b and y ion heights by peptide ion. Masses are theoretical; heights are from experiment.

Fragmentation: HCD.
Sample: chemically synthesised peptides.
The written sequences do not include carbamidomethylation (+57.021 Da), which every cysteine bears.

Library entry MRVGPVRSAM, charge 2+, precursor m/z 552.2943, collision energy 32
  150.058|14 y1
  221.095|5 y2
  271.149|2 b5²⁺
  288.149|17 b2
  387.217|3 b3
  398.734|19 b7²⁺
  442.250|10 b8²⁺
  444.239|6 b4
  477.769|10 b9²⁺
  486.774|100 y9²⁺
  640.360|11 b6
  660.350|10 y6
  717.371|35 y7
  816.440|54 y8

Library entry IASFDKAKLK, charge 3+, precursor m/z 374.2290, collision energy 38
  147.113|100 y1
  185.128|35 b2
  260.197|59 y2
  294.216|7 y5²⁺
  351.729|11 y6²⁺
  388.292|29 y3
  425.263|17 y7²⁺
  459.329|45 y4
  468.779|16 y8²⁺
  504.298|4 y9²⁺
  587.424|26 y5
  702.451|35 y6
  849.519|8 y7
  861.483|2 b8
  936.551|3 y8

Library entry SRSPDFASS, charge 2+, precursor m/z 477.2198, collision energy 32
  106.050|26 y1
  193.082|46 y2
  244.140|5 b2
  331.172|4 b3
  345.664|6 b6²⁺
  381.182|6 b7²⁺
  424.698|2 b8²⁺
  543.252|100 b5
  690.321|87 b6
  761.358|85 b7
  848.390|12 b8